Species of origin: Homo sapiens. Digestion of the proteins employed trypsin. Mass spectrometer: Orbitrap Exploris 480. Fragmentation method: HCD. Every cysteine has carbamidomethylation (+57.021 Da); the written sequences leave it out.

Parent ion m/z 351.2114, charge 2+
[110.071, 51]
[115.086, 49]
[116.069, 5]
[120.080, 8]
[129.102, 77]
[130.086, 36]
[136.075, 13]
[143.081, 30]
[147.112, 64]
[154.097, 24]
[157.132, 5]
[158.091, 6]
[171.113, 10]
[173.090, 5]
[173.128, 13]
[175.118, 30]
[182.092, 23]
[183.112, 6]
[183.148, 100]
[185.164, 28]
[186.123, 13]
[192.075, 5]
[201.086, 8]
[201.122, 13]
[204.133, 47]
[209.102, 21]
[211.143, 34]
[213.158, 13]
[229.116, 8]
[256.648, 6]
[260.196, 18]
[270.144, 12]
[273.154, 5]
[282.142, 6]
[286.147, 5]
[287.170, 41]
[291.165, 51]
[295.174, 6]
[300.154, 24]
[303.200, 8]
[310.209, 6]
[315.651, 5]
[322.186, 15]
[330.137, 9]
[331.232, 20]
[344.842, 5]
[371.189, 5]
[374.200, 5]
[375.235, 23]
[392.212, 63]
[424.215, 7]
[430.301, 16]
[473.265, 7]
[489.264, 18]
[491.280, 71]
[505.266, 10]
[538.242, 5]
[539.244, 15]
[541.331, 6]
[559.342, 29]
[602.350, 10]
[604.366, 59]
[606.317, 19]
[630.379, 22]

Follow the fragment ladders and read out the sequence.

The precursor appears at m/z 351.2114 with charge 2+; its neutral mass is 700.408 Da.

y series (read from the C-terminus; start 19.018, water plus a proton):
y1 147.112: +128.094 = K
y2 260.196: +113.084 = L/I
y3 331.232: +71.036 = A
y4 430.301: +99.069 = V
y5 559.342: +129.041 = E
y6 630.379: +71.037 = A
MH+ minus the last y ion: 71.04 = A

From the N-terminus, the b series, with one proton (1.007) as its origin:
b2 143.081: +142.074 = a mass that would fit A + A
b4 371.189: +228.108 = a gap that may be D + L/I, or E + V, or M + P (this step gives no order)
MH+ - H2O - last b ion: 312.22 = a mass that would fit R + R

Peptide matched to the spectrum: AAEVALK, computed mass 700.412 Da. Caveat: nothing in these steps tells L from I.

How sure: high, 99%
Matched peaks:
a2+: 115.086
y1-H2O+: 129.102
y1-NH3+: 130.086
b2+: 143.081
y1+: 147.112
y2+: 260.196
internal AEV-H2O: 282.142
internal AEV: 300.154
y3+: 331.232
b4+: 371.189
b5-H2O+: 424.215
y4+: 430.301
y5-H2O+: 541.331
y5+: 559.342
y6+: 630.379